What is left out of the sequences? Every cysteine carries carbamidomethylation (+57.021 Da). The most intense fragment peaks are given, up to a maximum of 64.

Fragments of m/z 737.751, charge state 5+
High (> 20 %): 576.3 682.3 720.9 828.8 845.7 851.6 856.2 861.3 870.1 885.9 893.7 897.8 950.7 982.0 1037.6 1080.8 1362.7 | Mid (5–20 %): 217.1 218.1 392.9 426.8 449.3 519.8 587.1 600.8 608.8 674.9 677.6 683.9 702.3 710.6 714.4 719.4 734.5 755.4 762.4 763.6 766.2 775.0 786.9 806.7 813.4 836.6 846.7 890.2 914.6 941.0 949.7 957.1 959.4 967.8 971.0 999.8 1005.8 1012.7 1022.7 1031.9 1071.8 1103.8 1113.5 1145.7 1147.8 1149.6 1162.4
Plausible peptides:
* PFSNSHNLLKKNFCVEDEYPDLSVHNNHMAK: high, 99%
Molecular formula: C161H242N46O50S2
Intensity explained: 34%
Bond coverage: 10 of 30
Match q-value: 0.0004
Protein match: creatine kinase (CKB, A0A6J0V223)
Position in protein: 2-32
Observed mass: 3683.719 Da
Residues whose order the peaks leave open: P1-N7, L9-C14, V15-E18, P20-L22, N26-M29, A30-K31
Peak annotations:
  218.1 y2
  714.4 y6
  851.6 y7
  950.7 y8
  1037.6 y9
  1362.7 y12
  999.8 y17^2
  392.9 b7^2
  897.8 b8
  1080.8 b18^2
  1162.4 b19^2
  682.3 y12^2 or b12-18^2
  885.9 y15^2 or b15-17^2
  734.5 parent-18^5

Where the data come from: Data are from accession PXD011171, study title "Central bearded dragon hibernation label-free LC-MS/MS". The specimen is from Pogona vitticeps. Digestion protease: trypsin. The experiment used Orbitrap Fusion Lumos as its mass spectrometer. Low-resolution MS/MS; allow 0.5 m/z on fragment masses.